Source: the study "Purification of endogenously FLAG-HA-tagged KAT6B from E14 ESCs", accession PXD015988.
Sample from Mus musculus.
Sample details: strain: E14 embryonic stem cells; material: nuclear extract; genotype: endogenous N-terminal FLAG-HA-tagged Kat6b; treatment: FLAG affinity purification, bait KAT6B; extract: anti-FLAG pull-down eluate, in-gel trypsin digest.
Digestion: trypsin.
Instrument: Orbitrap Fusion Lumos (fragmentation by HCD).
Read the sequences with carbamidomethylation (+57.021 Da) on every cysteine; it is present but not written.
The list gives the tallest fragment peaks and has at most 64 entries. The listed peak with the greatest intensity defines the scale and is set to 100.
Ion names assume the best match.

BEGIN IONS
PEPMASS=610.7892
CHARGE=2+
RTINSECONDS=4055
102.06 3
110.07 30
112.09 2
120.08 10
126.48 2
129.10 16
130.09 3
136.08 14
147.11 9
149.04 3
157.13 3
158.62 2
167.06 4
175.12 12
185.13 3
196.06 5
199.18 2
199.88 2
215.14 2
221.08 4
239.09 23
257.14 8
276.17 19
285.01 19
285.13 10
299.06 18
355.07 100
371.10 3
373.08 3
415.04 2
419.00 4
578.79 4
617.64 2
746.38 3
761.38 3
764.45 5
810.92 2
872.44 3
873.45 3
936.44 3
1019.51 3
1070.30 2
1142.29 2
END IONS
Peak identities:
y1	175.12
y2	276.17
y8	936.44
b2	285.13
y9-CH4SO	1019.51
a2	257.14
precursor-CH4SO^2	578.79
Imm-H	110.07
Imm-R-NH3	112.09
Imm-F	120.08
Assignment: HFDLM[Oxidation]IGDTR (0.90)
Formula: C52H81N15O17S
Calculated mass: 1219.5656 Da
Precursor mass error: -1.4 ppm
Matched intensity: 27%
Cleavages seen: 3 of 9
Protein match: Transcription elongation factor, mitochondrial (Tefm, Q5SSK3)
Taxon: Mus musculus
Measured neutral mass: 1219.564 Da
Residues the ladder does not order: H1-F2, D3-D8